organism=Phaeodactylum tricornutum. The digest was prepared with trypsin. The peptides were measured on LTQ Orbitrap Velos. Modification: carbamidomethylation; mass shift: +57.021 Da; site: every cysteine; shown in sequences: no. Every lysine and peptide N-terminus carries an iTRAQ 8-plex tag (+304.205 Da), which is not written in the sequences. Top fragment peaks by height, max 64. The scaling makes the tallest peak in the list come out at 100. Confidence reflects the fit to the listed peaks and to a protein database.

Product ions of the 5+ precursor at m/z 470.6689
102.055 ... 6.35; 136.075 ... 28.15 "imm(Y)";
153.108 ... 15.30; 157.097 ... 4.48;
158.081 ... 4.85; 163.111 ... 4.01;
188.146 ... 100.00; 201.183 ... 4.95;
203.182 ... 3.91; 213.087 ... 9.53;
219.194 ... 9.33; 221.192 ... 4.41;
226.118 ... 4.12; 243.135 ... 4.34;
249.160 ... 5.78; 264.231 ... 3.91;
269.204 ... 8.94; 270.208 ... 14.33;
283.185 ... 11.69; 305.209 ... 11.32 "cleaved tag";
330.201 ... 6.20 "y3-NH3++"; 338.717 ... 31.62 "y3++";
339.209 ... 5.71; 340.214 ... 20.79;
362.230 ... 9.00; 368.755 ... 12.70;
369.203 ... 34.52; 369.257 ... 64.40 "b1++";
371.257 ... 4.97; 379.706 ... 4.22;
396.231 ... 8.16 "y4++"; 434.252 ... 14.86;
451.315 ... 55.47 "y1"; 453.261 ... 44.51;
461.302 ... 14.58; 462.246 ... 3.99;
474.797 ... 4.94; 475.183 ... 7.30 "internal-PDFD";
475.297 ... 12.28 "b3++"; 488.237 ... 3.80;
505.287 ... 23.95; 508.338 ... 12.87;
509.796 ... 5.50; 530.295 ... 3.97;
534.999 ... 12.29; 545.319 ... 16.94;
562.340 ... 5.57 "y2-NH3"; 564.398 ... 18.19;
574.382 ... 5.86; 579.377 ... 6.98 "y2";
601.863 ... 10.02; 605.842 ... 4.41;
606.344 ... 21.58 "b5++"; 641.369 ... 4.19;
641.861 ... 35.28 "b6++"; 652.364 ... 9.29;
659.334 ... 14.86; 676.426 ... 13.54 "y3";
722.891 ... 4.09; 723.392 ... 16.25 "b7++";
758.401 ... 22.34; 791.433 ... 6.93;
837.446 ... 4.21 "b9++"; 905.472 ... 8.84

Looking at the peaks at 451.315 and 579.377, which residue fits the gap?
The gap is 128.062, which matches glutamine (Q), residue mass 128.059.

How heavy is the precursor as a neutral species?
2348.308 Da, from (m/z − 1.00728) × 5.

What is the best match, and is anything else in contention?
1. KPDFDAYIDPQK - 99%

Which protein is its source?
Phosphoribulokinase (Prk, B5Y5F0), residues 225 to 236.

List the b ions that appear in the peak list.
b1, b3, b5, b6, b7 and b9.